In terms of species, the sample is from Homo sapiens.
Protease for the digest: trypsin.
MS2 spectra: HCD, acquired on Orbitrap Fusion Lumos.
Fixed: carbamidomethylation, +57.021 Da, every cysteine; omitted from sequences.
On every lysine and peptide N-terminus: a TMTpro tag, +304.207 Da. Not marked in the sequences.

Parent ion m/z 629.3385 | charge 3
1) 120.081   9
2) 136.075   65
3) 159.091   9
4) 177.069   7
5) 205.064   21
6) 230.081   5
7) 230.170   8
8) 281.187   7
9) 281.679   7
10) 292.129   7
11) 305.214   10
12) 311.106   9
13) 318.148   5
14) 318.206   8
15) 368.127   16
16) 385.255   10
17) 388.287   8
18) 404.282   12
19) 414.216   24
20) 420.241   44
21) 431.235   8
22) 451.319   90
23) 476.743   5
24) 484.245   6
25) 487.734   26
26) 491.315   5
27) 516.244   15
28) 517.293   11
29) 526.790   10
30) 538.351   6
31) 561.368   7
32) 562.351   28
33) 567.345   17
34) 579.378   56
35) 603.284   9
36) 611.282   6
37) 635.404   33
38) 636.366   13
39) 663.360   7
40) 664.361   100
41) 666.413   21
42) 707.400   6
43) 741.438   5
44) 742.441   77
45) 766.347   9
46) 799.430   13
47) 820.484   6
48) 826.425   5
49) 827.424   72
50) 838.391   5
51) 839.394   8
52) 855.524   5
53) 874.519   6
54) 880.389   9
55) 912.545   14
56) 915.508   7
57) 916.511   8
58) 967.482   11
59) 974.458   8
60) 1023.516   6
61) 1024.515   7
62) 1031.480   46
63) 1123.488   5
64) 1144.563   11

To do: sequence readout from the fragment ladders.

With m/z 629.3385 and charge 3+, the precursor has a neutral mass of 1884.994 Da.

y ladder as read from the C-terminus, with water plus a proton (19.018) as the base:
y1 451.319: +432.301 = K(+304.21)
y2 579.378: +128.059 = Q
y3 742.441: +163.063 = Y
y4 855.524: +113.083 = L/I
y5 912.545: +57.021 = G
Final y -> MH+: 973.46 = residues left unassigned

b ladder, read from the N-terminal end, beginning with a proton (1.007):
b1 420.241: +419.234 = D with the terminal +304.21
b2 517.293: +97.052 = P
b3 664.361: +147.068 = F
b4 827.424: +163.063 = Y
b5 974.458: +147.034 = M(+15.99)
b6 1031.480: +57.022 = G
b7 1144.563: +113.083 = L/I
How far from the last b ion to MH+ minus water? 723.43 = residues left unassigned

Calculated mass 1884.994 Da; matched peptide DPFYM[Oxidation]GLYQK. Note that the steps do not separate L from I.

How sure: 99%
Explained peaks:
b3	664.361
y1	451.319
y3	742.441
b4	827.424
imm Y	136.075
y2	579.378
b6	1031.480
b1	420.241
y2-NH3	562.351
internal M[Oxidation]G	205.064
internal YM[Oxidation]G	368.127
y5	912.545
a3	636.366
a4	799.430
b2	517.293
b6-CH4SO	967.482
b7	1144.563
tag ion	305.214
imm F	120.081
internal YM[Oxidation]	311.106
b5	974.458
y2-NH3²⁺	281.679
y2-H2O	561.368
internal YQ	292.129
internal M[Oxidation]G-CO	177.069
internal M[Oxidation]GL	318.148
y4	855.524